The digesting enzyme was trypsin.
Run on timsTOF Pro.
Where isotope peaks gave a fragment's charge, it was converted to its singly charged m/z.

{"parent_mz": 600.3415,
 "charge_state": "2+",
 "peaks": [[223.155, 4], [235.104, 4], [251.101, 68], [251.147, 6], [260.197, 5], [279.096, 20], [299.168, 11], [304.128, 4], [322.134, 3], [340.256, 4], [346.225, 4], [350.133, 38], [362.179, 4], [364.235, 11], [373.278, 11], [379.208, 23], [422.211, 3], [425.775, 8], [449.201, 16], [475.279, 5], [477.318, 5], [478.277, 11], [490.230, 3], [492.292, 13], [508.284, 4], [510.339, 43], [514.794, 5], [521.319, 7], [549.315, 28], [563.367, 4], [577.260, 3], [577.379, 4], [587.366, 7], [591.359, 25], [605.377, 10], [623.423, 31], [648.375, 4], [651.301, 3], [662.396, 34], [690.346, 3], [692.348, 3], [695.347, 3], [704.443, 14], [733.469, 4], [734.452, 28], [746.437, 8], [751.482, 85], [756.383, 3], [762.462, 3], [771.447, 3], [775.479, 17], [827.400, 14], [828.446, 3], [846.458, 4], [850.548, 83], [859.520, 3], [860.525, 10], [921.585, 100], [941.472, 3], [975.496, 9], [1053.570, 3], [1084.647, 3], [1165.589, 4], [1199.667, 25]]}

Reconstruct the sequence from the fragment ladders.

A neutral mass of 1198.668 Da follows from the precursor at m/z 600.3415 with charge 2+.

y ions in order from the C-terminus, measured from water plus a proton (19.018):
y2 260.197: +241.179 = a gap (could be K + L/I, in either order)
y3 373.278: +113.081 = L/I
y4 510.339: +137.061 = H
y5 623.423: +113.084 = L/I
y6 751.482: +128.059 = Q
y7 850.548: +99.066 = V
y8 921.585: +71.037 = A
y9 1084.647: +163.062 = Y
Intact peptide (MH+) less the final y ion: 115.03 = D

b series, N-terminal residue first, counted from a proton (1.007):
b2 279.096: +278.089 = a gap (could be D + Y, or M + M(+15.99), in either order)
b3 350.133: +71.037 = A
b4 449.201: +99.068 = V
b5 577.260: +128.059 = Q
b6 690.346: +113.086 = L/I
b7 827.400: +137.054 = H
b9 1053.570: +226.170 = possibly L/I + L/I
From the final b ion to the full peptide (MH+, water subtracted): 128.10 = K

Across the two ladders, b 1053.570 to the complement of y 260.197: 113.08 = L/I

matched_peptide = DYAVQIHILK; calculated_mass = 1198.671 Da. The ladders do not distinguish L from I.

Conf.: confident
Annotation:
int. IH-CO 223.16
a2+ 251.10
int. IH 251.15
y2+ 260.20
b2+ 279.10
int. AVQ 299.17
a3+ 322.13
b3+ 350.13
int. IHI 364.24
y3+ 373.28
int. QIH 379.21
y7++ 425.78
b4+ 449.20
int. IHIL 477.32
int. VQIH 478.28
int. QIHI 492.29
y4+ 510.34
b5+ 577.26
y5+ 623.42
b6+ 690.35
y6-NH3+ 734.45
y6+ 751.48
b7+ 827.40
y7+ 850.55
y8+ 921.59
b9+ 1053.57
y9+ 1084.65
precursor+ 1199.67